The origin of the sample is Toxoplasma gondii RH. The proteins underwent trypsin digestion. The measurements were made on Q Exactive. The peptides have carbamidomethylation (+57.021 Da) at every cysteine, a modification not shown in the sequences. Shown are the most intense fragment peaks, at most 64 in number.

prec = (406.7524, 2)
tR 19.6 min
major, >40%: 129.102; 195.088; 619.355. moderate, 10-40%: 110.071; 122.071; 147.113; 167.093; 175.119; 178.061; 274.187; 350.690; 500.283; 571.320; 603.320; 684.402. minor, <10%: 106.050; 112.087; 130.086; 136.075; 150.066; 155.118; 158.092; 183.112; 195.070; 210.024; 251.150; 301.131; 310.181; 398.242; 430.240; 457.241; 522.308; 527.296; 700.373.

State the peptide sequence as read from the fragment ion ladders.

Converting the precursor at m/z 406.7524 (2+) to neutral mass gives 811.490 Da.

y ions in order from the C-terminus, measured from water plus a proton (19.018):
y1 175.119: +156.101 = R
y2 274.187: +99.068 = V
y4 500.283: +226.096 = possibly E + P
y5 571.320: +71.037 = A
y6 684.402: +113.082 = L/I
From the final y ion to the full peptide (MH+): 128.10 = K

Putting the steps together: KLA[gap 226.096]VR. This is not a full sequence. L is written for L/I.

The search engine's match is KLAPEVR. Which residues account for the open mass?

226.096 = PE (calculated 226.095)
Its calculated mass is 811.492 Da, and the precursor gives 811.490.

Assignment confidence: 0.99
Assigned peaks: 571.320 -> y_5, 684.402 -> y_6, 175.119 -> y_1, 274.187 -> y_2, 500.283 -> y_4, 112.087 -> immonium R-NH3, 398.242 -> prec-NH3 2+, 158.092 -> y_1-NH3